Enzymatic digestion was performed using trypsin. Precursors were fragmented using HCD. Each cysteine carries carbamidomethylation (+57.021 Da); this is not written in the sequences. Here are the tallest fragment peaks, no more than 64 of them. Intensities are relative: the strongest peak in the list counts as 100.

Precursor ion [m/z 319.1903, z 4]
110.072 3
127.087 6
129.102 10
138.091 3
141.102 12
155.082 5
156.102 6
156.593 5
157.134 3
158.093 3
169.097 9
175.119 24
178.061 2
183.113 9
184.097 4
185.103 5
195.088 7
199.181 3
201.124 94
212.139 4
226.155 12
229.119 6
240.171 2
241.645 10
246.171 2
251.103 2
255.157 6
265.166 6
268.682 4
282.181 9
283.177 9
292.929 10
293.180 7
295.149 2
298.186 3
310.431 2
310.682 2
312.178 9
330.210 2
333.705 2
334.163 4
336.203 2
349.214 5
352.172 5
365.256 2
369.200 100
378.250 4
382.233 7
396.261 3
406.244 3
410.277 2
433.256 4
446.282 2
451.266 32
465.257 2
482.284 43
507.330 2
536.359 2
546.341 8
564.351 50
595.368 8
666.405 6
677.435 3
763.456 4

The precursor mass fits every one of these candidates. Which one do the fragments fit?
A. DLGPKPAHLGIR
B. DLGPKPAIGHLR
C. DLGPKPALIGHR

DLGPKPALIGHR, candidate C.

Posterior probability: 99%
Ion assignments:
y3: 369.200
a2: 201.124
y4: 482.284
y1: 175.119
int. PK: 226.155
int. PA-CO: 141.102
y4^2+: 241.645
int. PAL: 282.181
y2: 312.178
int. GPK: 283.177
int. PA: 169.097
y5: 595.368
int. GH: 195.088
y7^2+: 382.233
int. GP-CO: 127.087
y6: 666.405
b2: 229.119
y7^3+: 255.157
y2^2+: 156.593
int. GP: 155.082
y3-NH3: 352.172
y3^2+: 185.103
y10^3+: 349.214
y7: 763.456
immonium H: 110.072
int. LGPK: 396.261
y5^2+: 298.186
y1-NH3: 158.093
y9^3+: 330.210
y4-NH3: 465.257
y8^2+: 446.282
int. KPAL: 410.277
int. PKPAL: 507.330
y6^2+: 333.705
y2-NH3: 295.149